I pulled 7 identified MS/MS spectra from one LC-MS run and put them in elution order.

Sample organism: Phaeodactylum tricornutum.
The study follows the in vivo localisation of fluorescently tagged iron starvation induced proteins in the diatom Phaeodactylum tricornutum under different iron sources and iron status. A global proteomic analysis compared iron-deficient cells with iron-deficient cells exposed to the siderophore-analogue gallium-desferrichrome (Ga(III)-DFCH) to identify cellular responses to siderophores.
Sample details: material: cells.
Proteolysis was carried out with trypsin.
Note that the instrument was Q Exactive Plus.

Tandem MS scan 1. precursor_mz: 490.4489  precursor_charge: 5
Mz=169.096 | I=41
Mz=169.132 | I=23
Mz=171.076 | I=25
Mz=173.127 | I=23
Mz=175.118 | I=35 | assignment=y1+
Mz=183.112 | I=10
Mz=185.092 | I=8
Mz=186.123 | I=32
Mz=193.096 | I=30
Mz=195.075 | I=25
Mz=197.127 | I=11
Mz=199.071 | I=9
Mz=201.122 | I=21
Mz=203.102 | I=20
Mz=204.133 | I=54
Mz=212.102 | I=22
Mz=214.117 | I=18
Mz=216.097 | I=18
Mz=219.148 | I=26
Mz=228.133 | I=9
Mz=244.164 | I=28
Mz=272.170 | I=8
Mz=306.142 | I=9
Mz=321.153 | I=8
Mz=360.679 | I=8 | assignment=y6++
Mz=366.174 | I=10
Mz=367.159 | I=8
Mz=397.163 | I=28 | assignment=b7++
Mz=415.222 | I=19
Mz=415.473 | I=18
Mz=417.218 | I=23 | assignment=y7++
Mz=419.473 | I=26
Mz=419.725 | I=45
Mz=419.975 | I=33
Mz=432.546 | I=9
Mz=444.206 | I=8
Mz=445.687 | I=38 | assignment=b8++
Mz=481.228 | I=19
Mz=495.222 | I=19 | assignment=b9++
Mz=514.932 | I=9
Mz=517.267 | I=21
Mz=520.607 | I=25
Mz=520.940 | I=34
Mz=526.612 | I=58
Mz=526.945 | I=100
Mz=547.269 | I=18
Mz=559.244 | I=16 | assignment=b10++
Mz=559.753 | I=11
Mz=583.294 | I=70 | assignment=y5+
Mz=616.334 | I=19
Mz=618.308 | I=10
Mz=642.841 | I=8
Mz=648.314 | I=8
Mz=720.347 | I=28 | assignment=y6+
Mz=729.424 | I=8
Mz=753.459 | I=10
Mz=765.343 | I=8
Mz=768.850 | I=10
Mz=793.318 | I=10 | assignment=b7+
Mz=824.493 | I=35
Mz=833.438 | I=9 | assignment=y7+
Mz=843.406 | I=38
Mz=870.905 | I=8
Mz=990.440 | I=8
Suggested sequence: HSNTHSEPVQITNVALHPSHSR (prob. 0.90)
PTMs: none | Calculated monoisotopic mass: 2447.2054 Da | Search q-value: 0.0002 | Protein match: Uncharacterized protein (PTTT1_LOCUS24149, A0A8J9SWI7)

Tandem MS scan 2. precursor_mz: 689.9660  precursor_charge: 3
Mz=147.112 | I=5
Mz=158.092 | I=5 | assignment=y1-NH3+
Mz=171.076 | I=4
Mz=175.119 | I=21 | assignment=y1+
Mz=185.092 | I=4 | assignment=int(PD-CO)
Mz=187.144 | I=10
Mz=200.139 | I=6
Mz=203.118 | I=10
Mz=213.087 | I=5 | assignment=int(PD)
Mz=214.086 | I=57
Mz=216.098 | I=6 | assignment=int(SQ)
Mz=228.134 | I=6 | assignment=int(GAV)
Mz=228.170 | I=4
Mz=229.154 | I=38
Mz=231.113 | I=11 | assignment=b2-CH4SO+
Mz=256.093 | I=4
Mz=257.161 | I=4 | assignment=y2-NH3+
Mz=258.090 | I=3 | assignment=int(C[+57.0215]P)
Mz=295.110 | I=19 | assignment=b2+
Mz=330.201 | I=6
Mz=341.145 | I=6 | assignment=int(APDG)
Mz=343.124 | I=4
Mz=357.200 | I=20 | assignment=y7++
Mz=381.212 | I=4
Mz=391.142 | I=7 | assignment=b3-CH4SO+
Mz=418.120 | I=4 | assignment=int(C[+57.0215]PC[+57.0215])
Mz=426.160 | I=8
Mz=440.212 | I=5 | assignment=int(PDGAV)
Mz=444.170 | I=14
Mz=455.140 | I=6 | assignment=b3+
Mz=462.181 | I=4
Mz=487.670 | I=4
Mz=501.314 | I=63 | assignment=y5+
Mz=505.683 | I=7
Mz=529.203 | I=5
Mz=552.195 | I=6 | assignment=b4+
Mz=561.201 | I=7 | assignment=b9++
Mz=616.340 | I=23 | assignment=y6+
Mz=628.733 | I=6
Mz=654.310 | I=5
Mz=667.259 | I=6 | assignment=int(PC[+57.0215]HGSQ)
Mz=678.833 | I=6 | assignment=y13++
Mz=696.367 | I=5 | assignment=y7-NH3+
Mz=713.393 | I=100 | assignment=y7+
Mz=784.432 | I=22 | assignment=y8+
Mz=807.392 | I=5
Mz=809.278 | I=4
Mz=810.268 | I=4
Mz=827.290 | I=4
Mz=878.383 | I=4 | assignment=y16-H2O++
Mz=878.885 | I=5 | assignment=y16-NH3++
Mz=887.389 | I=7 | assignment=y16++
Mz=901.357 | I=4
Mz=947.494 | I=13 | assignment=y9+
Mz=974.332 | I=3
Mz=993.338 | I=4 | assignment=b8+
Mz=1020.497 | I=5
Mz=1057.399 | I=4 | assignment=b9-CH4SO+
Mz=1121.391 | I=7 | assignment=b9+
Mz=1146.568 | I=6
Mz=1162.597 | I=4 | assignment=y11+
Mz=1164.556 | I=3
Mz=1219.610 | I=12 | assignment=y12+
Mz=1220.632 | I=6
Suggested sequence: FM[+15.9949]C[+57.0215]PC[+57.0215]HGSQYAPDGAVVR (prob. 0.99)
PTMs: oxidation on M2, carbamidomethylation on C3 and carbamidomethylation on C5 | Calculated monoisotopic mass: 2066.8761 Da | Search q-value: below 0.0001 | Protein match: plastoquinol--plastocyanin reductase (PHATR_13358, B5Y3C9)

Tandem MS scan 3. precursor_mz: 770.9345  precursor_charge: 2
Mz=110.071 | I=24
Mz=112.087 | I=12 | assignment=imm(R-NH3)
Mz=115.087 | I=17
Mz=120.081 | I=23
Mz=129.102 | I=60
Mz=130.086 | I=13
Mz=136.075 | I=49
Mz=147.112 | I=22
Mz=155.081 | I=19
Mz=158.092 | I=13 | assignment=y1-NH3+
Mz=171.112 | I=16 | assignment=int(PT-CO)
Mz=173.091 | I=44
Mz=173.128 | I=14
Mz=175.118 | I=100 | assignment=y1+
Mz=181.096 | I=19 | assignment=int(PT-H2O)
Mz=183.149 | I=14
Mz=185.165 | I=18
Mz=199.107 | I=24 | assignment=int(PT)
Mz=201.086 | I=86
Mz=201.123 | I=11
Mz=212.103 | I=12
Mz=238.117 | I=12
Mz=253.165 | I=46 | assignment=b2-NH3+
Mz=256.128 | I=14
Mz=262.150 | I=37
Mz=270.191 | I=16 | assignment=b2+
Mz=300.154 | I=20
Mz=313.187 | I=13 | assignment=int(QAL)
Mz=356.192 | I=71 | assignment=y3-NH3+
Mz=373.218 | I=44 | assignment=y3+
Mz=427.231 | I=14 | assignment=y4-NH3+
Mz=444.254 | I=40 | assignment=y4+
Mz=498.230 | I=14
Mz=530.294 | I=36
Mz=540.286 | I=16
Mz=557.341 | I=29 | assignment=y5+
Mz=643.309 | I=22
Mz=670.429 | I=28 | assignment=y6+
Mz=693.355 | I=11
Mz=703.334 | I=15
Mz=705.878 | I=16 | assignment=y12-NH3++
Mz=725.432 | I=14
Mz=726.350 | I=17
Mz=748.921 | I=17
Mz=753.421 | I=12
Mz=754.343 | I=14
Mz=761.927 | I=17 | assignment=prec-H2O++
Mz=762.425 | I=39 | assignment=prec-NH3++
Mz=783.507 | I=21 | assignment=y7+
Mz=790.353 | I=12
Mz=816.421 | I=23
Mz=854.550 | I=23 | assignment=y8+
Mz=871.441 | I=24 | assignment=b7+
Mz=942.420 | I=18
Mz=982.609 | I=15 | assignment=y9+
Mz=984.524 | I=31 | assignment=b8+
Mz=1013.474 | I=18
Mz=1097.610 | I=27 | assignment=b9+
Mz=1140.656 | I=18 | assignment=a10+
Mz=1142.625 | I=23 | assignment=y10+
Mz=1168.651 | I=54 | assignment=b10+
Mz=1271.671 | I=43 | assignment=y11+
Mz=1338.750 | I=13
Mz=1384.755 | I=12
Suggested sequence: LREC[+57.0215]QALILAPTR (prob. 0.99)
PTMs: carbamidomethylation on C4 | Calculated monoisotopic mass: 1539.8555 Da | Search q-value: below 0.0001 | Protein match: RNA helicase (PTTT1_LOCUS44432, A0A8J9X627)

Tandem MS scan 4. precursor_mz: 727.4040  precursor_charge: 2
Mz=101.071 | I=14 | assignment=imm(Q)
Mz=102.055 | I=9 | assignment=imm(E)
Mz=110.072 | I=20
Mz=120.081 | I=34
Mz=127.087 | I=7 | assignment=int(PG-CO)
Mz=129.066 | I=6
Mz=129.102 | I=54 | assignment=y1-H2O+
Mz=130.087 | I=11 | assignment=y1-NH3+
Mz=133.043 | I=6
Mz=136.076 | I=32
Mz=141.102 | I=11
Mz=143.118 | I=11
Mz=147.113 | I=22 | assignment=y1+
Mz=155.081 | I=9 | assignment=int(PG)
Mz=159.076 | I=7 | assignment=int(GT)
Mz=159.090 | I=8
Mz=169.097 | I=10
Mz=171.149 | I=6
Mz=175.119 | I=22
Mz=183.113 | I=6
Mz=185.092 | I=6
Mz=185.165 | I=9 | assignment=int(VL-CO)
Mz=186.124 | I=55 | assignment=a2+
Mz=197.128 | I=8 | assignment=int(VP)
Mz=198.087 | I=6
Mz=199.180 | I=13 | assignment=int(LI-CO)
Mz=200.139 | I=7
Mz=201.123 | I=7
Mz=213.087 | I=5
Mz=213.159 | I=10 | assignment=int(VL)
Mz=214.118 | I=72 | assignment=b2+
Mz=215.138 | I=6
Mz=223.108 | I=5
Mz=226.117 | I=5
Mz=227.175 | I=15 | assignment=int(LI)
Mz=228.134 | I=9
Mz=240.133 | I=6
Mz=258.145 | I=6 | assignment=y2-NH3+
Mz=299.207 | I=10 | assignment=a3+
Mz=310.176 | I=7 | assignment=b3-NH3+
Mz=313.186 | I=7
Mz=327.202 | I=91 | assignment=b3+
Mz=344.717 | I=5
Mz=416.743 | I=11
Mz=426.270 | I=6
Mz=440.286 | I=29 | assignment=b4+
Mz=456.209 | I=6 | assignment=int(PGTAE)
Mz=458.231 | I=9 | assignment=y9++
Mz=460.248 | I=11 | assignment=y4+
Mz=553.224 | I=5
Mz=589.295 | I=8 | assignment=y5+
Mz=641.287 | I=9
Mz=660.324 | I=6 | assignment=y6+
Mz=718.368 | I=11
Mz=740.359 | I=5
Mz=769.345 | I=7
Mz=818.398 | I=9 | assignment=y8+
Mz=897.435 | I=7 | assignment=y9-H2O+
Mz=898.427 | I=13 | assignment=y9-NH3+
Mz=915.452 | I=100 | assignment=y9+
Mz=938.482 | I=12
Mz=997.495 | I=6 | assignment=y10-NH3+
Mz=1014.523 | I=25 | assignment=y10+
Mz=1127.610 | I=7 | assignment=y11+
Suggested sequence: NVLIVPGTAENAQK (prob. 0.99)
PTMs: none | Calculated monoisotopic mass: 1452.7936 Da | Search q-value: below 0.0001 | Protein match: Uncharacterized protein (PHATRDRAFT_47215, B7G2V7)

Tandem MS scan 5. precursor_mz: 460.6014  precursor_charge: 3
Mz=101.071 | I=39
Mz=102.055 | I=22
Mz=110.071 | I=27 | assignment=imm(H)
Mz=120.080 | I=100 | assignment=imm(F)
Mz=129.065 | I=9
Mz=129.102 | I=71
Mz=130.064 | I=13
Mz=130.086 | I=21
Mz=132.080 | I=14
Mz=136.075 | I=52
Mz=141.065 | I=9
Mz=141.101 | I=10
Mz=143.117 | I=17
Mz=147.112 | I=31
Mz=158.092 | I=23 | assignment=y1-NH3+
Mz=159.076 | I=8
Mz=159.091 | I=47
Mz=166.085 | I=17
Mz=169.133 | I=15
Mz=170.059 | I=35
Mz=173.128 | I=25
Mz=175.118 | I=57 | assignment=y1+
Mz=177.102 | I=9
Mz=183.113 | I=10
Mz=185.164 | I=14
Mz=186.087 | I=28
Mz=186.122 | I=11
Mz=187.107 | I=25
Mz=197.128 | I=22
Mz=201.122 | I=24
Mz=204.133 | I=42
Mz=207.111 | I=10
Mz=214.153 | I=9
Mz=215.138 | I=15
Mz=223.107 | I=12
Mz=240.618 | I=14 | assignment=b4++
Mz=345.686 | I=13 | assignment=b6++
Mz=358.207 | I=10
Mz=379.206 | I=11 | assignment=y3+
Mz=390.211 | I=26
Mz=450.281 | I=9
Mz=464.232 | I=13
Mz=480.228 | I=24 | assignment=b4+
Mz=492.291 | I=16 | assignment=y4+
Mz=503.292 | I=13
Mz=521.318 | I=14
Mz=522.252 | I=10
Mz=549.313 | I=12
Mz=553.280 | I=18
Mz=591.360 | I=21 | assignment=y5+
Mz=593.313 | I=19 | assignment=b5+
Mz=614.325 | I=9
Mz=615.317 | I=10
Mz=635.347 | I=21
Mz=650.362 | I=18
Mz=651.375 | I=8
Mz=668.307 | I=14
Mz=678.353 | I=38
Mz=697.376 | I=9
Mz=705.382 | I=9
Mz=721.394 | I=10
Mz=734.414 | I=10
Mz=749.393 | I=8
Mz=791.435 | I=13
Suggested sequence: ARHDLPVVLGFR (prob. 0.99)
PTMs: none | Calculated monoisotopic mass: 1378.7834 Da | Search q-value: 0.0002 | Protein match: Uncharacterized protein (PHATRDRAFT_44489, B7FUA5)

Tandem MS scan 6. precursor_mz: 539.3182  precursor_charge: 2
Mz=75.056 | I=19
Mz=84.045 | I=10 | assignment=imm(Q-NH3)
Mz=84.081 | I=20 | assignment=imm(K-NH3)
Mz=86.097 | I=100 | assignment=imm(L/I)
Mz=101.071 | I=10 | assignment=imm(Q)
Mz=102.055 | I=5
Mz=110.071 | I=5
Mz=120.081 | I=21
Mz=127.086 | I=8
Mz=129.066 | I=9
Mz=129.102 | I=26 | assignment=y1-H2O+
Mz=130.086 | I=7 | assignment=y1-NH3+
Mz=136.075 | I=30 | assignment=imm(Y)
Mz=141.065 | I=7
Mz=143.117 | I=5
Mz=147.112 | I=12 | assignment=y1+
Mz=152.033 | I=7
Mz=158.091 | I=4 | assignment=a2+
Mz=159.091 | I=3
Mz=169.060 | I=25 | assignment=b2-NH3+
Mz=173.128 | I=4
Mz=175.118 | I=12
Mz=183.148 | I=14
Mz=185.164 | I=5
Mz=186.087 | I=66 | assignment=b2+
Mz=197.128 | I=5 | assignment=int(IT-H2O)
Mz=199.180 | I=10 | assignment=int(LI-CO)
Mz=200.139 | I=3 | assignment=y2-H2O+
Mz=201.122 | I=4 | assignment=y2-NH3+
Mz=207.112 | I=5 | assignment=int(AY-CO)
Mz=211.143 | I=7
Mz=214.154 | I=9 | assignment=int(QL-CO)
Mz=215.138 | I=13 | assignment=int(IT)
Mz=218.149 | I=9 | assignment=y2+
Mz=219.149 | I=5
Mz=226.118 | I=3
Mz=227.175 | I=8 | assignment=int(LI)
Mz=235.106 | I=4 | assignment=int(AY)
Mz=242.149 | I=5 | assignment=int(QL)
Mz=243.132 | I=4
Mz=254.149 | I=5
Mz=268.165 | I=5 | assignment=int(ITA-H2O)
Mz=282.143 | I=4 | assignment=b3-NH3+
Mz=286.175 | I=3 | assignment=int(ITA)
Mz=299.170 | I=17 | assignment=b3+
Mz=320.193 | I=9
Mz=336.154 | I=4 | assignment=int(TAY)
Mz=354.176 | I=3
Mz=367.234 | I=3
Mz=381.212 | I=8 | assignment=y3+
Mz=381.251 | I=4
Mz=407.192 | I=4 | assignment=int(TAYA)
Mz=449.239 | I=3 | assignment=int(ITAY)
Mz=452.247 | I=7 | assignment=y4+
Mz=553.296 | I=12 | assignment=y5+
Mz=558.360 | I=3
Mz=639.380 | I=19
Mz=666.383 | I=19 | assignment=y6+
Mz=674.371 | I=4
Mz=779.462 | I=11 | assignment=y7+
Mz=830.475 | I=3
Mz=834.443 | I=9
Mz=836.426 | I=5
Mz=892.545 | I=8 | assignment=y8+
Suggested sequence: GQLIITAYAK (prob. 0.99)
PTMs: none | Calculated monoisotopic mass: 1076.6230 Da | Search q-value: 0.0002 | Protein match: T-complex protein 1 subunit eta (PHATRDRAFT_37131, B7G279)

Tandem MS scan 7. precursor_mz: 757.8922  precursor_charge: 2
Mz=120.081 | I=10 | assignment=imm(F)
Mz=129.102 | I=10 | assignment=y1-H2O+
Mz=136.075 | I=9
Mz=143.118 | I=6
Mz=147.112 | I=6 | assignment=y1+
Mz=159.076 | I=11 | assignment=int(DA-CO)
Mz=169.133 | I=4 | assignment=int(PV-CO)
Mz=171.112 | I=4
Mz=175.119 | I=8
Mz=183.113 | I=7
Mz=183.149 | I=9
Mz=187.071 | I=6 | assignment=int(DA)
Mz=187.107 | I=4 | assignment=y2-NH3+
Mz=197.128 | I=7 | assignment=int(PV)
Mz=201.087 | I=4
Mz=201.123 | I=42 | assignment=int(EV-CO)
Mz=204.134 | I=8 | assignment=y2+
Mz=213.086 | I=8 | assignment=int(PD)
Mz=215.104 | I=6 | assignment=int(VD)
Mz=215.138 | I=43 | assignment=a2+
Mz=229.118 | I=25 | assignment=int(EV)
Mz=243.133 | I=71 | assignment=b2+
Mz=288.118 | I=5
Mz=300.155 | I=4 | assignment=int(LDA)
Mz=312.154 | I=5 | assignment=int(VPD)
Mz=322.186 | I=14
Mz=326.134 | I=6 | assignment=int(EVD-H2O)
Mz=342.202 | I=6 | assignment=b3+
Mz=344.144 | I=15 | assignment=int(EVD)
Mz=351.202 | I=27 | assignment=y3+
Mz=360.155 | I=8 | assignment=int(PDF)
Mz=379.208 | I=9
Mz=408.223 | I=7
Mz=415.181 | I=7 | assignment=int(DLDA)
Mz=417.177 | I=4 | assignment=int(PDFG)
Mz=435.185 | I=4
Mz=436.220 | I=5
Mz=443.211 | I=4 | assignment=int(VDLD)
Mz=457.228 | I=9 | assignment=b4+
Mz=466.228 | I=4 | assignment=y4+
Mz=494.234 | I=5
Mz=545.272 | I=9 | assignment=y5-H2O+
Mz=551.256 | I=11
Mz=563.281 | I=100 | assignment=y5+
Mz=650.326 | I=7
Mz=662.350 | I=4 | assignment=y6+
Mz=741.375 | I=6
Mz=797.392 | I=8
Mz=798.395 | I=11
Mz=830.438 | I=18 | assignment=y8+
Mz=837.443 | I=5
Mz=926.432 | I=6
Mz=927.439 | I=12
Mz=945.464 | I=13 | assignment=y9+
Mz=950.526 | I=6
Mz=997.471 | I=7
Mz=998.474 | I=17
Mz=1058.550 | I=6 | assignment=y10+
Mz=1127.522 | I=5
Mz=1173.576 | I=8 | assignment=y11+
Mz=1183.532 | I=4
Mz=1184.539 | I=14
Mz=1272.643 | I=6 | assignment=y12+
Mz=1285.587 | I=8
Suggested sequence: IEVDLDAPVPDFGK (prob. 0.99)
PTMs: none | Calculated monoisotopic mass: 1513.7664 Da | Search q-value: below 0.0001 | Protein match: Carbamoyl phosphate synthase arginine-specific large chain (PHATRDRAFT_24195, B7GEG8)